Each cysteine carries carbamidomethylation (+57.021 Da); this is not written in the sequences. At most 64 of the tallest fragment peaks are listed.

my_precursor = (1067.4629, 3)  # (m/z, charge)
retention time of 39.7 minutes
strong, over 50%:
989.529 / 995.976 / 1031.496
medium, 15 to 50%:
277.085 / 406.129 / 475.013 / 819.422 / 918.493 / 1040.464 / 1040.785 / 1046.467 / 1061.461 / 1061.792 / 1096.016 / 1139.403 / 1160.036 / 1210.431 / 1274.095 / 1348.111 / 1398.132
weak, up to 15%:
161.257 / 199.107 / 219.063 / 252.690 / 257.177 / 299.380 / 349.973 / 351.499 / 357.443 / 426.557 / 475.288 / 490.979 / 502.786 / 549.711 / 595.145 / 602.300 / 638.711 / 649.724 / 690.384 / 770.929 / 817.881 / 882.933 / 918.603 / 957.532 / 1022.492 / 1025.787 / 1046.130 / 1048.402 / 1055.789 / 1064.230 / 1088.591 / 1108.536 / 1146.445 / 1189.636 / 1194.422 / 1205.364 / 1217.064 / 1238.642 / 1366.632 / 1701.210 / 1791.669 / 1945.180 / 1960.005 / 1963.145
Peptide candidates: {"M[Oxidation]EETM[Oxidation]NNQEAPETSEEETVAVENTKAEK": "99%"}
Precursor mass error: +0.4 ppm
Explained intensity: 57%
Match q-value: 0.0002
Observed mass: 3199.367 Da
Fragment ions: {"y4": 475.288, "y6": 690.384, "y7": 819.422, "y8": 918.493, "y9": 989.529, "y10": 1088.591, "y11": 1189.636, "y16²⁺": 882.933, "y18²⁺": 995.976, "y19²⁺": 1031.496, "y20²⁺": 1096.016, "y21²⁺": 1160.036, "y22²⁺": 1217.064, "y23²⁺": 1274.095, "y25²⁺": 1398.132, "b2": 277.085, "b3": 406.129, "b9": 1139.403, "b10": 1210.431, "y19-H2O²⁺": 1022.492, "b10-CH4SO": 1146.445, "parent-CH4SO³⁺": 1046.130, "parent-H2O³⁺": 1061.461, "parent-NH3³⁺": 1061.792, "parent-CH4SO³⁺ M+1": 1046.467}

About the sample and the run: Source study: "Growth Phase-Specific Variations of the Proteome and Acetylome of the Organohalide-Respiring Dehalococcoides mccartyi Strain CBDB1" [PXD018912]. The biological material was derived from Dehalococcoides mccartyi CBDB1. Protease for the digest: trypsin.